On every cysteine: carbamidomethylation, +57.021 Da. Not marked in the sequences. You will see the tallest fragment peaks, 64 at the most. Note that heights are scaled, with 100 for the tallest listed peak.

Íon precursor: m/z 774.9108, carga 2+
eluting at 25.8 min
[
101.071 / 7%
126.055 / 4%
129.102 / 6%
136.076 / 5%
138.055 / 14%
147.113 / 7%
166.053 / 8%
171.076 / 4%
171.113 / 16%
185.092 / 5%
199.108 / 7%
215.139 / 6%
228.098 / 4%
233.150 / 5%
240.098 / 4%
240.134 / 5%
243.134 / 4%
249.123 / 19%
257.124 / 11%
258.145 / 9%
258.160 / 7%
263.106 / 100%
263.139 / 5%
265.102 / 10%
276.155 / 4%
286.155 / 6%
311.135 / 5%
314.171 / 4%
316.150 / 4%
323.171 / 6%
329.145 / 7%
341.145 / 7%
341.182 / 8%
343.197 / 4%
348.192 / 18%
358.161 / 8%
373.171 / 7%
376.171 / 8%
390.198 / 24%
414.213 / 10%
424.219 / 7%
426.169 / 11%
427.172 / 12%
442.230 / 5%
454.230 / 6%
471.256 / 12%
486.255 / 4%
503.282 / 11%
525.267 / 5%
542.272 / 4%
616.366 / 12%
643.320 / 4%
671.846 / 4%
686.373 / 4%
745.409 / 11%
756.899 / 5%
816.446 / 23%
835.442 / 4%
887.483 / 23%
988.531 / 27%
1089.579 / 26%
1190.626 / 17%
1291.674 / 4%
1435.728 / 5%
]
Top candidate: IGSTTTTAAELINEK
Est. probability: 99%
Mods: none
Elemental formula: C65H113N17O26
Calculated monoisotopic mass: 1547.8043 Da
Precursor error: +1.8 ppm
Explained intensity: 40%
Backbone bonds with an ion: 14 of 14
Neutral mass: 1547.807 Da
Residues the ladder does not order: none
Fragment annotation: y1-H2O (129.102), y1 (147.113), b2 (171.113), b3-H2O (240.134), b3 (258.145), y2 (276.155), internal AEL (314.171), b4-H2O (341.182), y3-NH3 (373.171), y3 (390.198), b5-H2O (442.230), y4-NH3 (486.255), y4 (503.282), y5 (616.366), y6 (745.409), y7 (816.446), y8 (887.483), y9 (988.531), y10 (1089.579), y11 (1190.626), y12 (1291.674), y14 (1435.728)

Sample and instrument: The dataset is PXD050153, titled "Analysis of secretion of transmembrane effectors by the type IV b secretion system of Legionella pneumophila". This one is from Legionella pneumophila. Proteolysis was carried out with trypsin. Instrument and fragmentation method: Q Exactive, HCD.